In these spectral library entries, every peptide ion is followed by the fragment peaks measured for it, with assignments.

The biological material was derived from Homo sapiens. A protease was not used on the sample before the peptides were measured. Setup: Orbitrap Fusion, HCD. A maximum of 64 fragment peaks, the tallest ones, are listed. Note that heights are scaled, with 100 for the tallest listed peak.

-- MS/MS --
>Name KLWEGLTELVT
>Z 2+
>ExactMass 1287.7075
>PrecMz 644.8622
#,m/e,I(rel),assignment
1,102.054,13,y1-18
2,110.071,20,
3,115.086,6,
4,120.065,17,y1
5,120.080,26,
6,129.102,70,
7,136.075,16,
8,159.091,7,Imm-W
9,173.128,8,
10,173.480,13,
11,186.123,7,
12,201.123,8,y2-18
13,219.133,24,y2
14,231.097,6,int. TE
15,383.193,7,
16,428.264,7,b3
17,470.250,7,b8-18^2
18,514.289,8,
19,535.798,32,b9^2
20,571.335,9,
21,585.332,100,b10^2
22,588.476,7,
23,600.042,7,
24,600.301,8,
25,604.072,6,
26,604.692,6,
27,607.449,7,
28,617.071,6,
29,619.381,7,
30,622.379,6,
31,623.065,6,
32,623.736,9,
33,627.192,10,
34,628.801,6,
35,628.986,9,
36,629.473,9,
37,630.199,6,
38,632.601,6,
39,633.035,9,
40,633.320,6,
41,634.691,6,
42,635.858,21,parent-18^2
43,639.334,7,
44,641.934,7,
45,650.105,6,
46,650.772,6,
47,651.003,6,
48,651.674,6,
49,655.418,7,
50,684.896,6,
51,700.027,6,
52,711.271,6,
53,727.415,17,b6
54,730.045,6,
55,810.449,8,b7-18
56,828.463,11,b7
57,939.498,8,b8-18
58,957.504,73,b8
59,1009.468,7,
60,1041.568,8,
61,1042.589,10,a9
62,1052.574,10,b9-18
63,1070.589,93,b9
64,1169.658,19,b10
Probability correct: 99%

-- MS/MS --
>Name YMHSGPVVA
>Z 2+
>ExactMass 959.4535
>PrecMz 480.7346
#,m/e,I(rel),assignment
1,84.044,4,
2,84.081,8,
3,85.815,3,
4,86.096,26,
5,90.055,13,y1
6,101.071,3,
7,102.055,4,
8,104.053,3,Imm-M
9,110.071,31,Imm-H
10,115.087,3,
11,118.086,4,
12,120.081,2,
13,129.102,8,
14,132.102,2,
15,136.076,15,Imm-Y
16,143.118,4,
17,157.133,3,
18,169.134,5,
19,171.113,2,y2-18
20,173.128,4,
21,173.477,3,
22,173.487,3,
23,187.144,3,
24,189.123,36,y2
25,199.180,3,
26,201.124,2,
27,219.113,2,
28,225.098,8,int. HS
29,232.129,3,
30,267.117,2,a2
31,269.107,5,int. MH
32,282.120,2,int. HSG
33,323.144,3,
34,337.142,4,b6^2
35,372.679,17,
36,386.676,10,b7^2
37,413.159,2,int. MHSG
38,414.160,7,b3-18
39,422.213,24,
40,431.690,2,
41,432.170,12,b3
42,432.235,3,
43,436.210,58,b8^2
44,450.245,6,
45,463.230,3,
46,471.725,3,parent-18^2
47,472.231,3,parent-18^2 13C
48,478.241,6,
49,519.202,4,b4
50,538.209,2,
51,558.213,5,b5-18
52,576.224,10,b5
53,609.281,4,
54,630.269,3,
55,673.277,5,b6
56,708.348,4,
57,726.339,4,
58,744.349,20,a7
59,749.342,3,
60,754.335,9,b7-18
61,772.260,2,
62,772.344,100,b7
63,843.447,2,
64,871.411,13,b8
Probability correct: 99%